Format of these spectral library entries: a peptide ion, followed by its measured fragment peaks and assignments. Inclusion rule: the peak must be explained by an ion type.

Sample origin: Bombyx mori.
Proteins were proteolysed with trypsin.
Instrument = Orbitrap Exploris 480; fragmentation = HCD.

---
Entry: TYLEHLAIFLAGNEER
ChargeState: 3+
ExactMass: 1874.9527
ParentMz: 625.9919
mz_array: [157.134, 158.093, 175.119, 185.128, 233.165, 237.124, 251.150, 261.160, 265.119, 304.162, 322.188, 380.196, 451.231, 547.245, 604.269, 644.305, 658.279, 675.307, 757.391, 788.392, 828.427, 935.461, 941.514, 1088.587]
intensity_array: [10, 8, 36, 8, 23, 41, 7, 10, 10, 24, 11, 13, 8, 11, 81, 14, 7, 100, 19, 29, 38, 11, 23, 9]
annotation: ["internal LA-CO", "y1-NH3", "y1", "internal LA", "internal IF-CO", "a2", "internal HL", "internal IF", "b2", "y2", "internal HLA", "internal LEH", "internal EHLA", "y4", "y5", "b5", "y6-NH3", "y6", "b6", "y7", "b7", "y8", "b8", "b9"]
ID confidence: confident, 99%

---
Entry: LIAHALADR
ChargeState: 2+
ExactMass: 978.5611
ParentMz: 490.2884
mz_array: [110.071, 112.087, 157.134, 158.092, 175.119, 181.109, 185.128, 199.181, 209.104, 227.176, 280.141, 322.187, 341.685, 361.186, 377.204, 433.747, 474.268, 545.305, 682.364, 753.402, 866.484]
intensity_array: [90, 8, 14, 10, 85, 17, 12, 72, 46, 30, 12, 8, 61, 13, 35, 13, 34, 100, 40, 99, 8]
annotation: ["immonium H", "immonium R-NH3", "internal IA-CO", "y1-NH3", "y1", "internal AH-CO", "internal IA", "a2", "internal AH", "b2", "internal AHA", "internal IAH", "y6++", "y3", "y7++", "y8++", "y4", "y5", "y6", "y7", "y8"]
ID confidence: confident, 99%

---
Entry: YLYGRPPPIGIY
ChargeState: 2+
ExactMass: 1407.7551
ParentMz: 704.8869
mz_array: [171.113, 182.082, 249.160, 277.155, 377.194, 424.230, 653.343, 659.385, 756.434, 969.553, 1029.591, 1057.586, 1114.607, 1132.618]
intensity_array: [21, 45, 100, 32, 11, 11, 48, 16, 27, 25, 31, 14, 94, 64]
annotation: ["internal IG", "y1", "a2", "b2", "internal YGR", "b7++", "b5", "y6", "y7", "y9", "a9", "b9", "b10", "y10"]
ID confidence: confident, 99%

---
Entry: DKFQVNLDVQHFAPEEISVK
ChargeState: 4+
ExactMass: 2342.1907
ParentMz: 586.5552
mz_array: [200.140, 226.119, 227.101, 228.133, 244.130, 246.181, 276.135, 333.213, 373.188, 401.222, 446.294, 502.232, 519.257, 575.346, 578.802, 601.299, 618.326, 634.320, 704.383, 715.339, 732.371, 749.883, 801.436, 872.471, 1019.543, 1156.595]
intensity_array: [27, 49, 28, 38, 49, 36, 39, 63, 33, 29, 35, 46, 74, 31, 39, 21, 37, 25, 22, 27, 25, 26, 100, 78, 62, 37]
annotation: ["internal QV-CO", "b2-H2O", "b2-NH3", "internal QV", "b2", "y2", "internal FQ", "y3", "b3-H2O", "y7++", "y4", "b4-NH3", "b4", "y5", "y10++", "b5-NH3", "b5", "y11-NH3++", "y6", "b6-NH3", "b6", "y13++", "y7", "y8", "y9", "y10"]
ID confidence: confident, 99%

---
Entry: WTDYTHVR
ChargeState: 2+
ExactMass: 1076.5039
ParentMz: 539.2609
mz_array: [136.076, 159.092, 175.119, 274.187, 411.249, 512.296, 530.748, 675.359, 790.387, 891.434]
intensity_array: [100, 82, 37, 12, 11, 15, 19, 32, 48, 42]
annotation: ["immonium Y", "immonium W", "y1", "y2", "y3", "y4", "parent-NH3++", "y5", "y6", "y7"]
ID confidence: confident, 99%